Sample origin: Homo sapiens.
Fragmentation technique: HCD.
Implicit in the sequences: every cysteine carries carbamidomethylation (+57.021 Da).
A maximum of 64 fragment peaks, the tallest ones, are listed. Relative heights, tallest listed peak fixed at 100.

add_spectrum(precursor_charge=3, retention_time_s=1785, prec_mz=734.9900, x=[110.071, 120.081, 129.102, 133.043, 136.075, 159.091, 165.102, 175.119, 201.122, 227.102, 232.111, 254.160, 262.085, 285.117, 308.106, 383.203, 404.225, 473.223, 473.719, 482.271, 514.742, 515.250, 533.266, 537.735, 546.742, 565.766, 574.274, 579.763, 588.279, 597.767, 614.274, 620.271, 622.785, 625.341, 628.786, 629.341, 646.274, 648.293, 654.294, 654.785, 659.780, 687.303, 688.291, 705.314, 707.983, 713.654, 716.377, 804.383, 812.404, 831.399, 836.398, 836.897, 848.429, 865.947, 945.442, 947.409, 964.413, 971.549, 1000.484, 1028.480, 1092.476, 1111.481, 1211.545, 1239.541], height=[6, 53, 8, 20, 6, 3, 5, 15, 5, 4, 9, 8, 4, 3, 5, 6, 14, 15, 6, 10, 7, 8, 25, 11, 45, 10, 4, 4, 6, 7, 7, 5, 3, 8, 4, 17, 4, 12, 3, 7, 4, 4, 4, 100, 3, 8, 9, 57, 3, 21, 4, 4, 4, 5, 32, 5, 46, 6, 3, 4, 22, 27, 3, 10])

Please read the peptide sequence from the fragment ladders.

Since the precursor at m/z 734.9900 has charge 3+, its neutral mass is 2201.948 Da.

The y ladder begins at 19.018 (water plus a proton) and is read from the C-terminus:
y1 175.119: +156.101 = R
y3 404.225: +229.106 = a gap that could be Q + T
y4 533.266: +129.041 = E
y5 648.293: +115.027 = D
y6 705.314: +57.021 = G
y7 804.383: +99.069 = V
y8 964.413: +160.030 = C(+57.02)
y9 1111.481: +147.068 = F
From the last y ion to the intact peptide (MH+): 1091.47 = a stretch of undetermined residues

The b series is read from the N-terminus and starts from a proton (1.007):
b2 254.160: +253.153 = a gap that could be P + R
b3 383.203: +129.043 = E
b4 482.271: +99.068 = V
b5 629.341: +147.070 = F
b6 716.377: +87.036 = S
b7 831.399: +115.022 = D
b8 945.442: +114.043 = N
b9 1092.476: +147.034 = M(+15.99)
b10 1239.541: +147.065 = F

Sequence with mass gaps: [gap 253.153]EVFSDNM[+15.9949]FCVGDE[gap 229.106]R.

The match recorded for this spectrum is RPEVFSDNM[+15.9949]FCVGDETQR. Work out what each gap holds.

Gap 253.153 -> RP (253.154)
Gap 229.106 -> TQ (229.106)
Its calculated mass is 2201.947 Da, and the precursor gives 2201.948.

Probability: 99%
Annotation: 175.119 is y(1) +R, 404.225 is y(3) +TQ, 533.266 is y(4) +E, 648.293 is y(5) +D, 705.314 is y(6) +G, 804.383 is y(7) +V, 964.413 is y(8) +C, 1111.481 is y(9) +F, 254.160 is b(2) +RP, 383.203 is b(3) +E, 482.271 is b(4) +V, 629.341 is b(5) +F, 716.377 is b(6) +S, 831.399 is b(7) +D, 945.442 is b(8) +N, 473.223 is b(8)^2, 1092.476 is b(9) +M[+15.9949], 546.742 is b(9)^2, 1239.541 is b(10) +F, 620.271 is b(10)^2, 687.303 is y(6)-18, 688.291 is y(6)-17, 1028.480 is b(9)-64, 537.735 is b(9)-18^2, 1211.545 is a(10), 713.654 is p-64^3, 227.102 is int PE, 262.085 is int NM[+15.9949], 308.106 is int FC, 120.081 is immonium F, 133.043 is immonium C(cam)